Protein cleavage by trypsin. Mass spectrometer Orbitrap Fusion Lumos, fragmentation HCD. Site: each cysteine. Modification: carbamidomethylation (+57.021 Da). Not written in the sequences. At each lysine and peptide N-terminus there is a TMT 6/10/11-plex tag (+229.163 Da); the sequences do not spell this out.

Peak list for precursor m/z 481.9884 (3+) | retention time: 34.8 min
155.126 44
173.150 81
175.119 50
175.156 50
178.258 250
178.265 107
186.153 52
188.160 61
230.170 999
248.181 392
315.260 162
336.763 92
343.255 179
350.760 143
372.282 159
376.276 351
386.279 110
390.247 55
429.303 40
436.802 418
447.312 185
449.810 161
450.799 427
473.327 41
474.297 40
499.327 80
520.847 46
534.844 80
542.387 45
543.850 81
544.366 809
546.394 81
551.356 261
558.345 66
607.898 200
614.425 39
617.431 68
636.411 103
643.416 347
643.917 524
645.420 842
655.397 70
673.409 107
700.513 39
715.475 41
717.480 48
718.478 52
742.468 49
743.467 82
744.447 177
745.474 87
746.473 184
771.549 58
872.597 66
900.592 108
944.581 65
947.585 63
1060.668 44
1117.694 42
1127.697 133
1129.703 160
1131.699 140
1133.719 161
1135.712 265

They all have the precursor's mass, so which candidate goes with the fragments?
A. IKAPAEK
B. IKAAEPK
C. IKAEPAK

C fits best. Matched b and y ions stand at 10 for A, 11 for B and 15 for C.

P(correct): 0.99
Annotated peaks:
- tag ion, 230.170
- a1, 315.260
- b1, 343.255
- b2++, 350.760
- y1, 376.276
- b3++, 386.279
- y2-H2O, 429.303
- y2, 447.312
- b4++, 450.799
- b5++, 499.327
- b6++, 534.844
- y3, 544.366
- y6++, 551.356
- internal-KAE, 558.345
- y4-H2O, 655.397
- y4, 673.409
- b2, 700.513
- y5, 744.447
- b3, 771.549
- a4, 872.597
- b4, 900.592